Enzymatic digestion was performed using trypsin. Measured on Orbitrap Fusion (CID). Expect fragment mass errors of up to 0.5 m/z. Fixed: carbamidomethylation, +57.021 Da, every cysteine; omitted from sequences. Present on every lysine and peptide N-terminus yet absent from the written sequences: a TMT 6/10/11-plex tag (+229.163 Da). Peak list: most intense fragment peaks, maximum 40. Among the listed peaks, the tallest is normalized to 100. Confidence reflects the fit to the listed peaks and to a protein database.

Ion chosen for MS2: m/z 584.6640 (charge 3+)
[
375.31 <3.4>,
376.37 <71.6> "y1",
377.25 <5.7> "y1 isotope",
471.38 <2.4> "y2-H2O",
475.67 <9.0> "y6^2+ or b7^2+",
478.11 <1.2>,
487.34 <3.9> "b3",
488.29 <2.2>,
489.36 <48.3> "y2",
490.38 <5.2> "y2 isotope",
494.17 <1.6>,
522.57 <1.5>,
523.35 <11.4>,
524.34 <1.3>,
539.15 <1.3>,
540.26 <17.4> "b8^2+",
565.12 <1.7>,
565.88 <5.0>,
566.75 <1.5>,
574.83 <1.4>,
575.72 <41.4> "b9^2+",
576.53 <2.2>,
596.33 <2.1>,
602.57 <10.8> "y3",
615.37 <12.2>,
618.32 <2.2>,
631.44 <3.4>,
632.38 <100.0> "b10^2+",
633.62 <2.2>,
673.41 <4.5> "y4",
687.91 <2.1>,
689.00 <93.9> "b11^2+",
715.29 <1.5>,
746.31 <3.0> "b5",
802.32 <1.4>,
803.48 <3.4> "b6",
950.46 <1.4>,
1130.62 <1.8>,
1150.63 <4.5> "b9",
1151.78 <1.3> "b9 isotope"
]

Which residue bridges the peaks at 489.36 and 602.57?
The separation is 113.21, consistent with leucine or isoleucine (L/I) at residue mass 113.08.

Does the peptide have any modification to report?
No modifications to list.

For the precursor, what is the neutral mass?
1750.970 Da, the result of (m/z minus 1.00728) times 3.

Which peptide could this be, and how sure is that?
DAAVCGFEAILK (0.99)

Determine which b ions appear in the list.
b3, b5, b6, b8, b9, b10 and b11.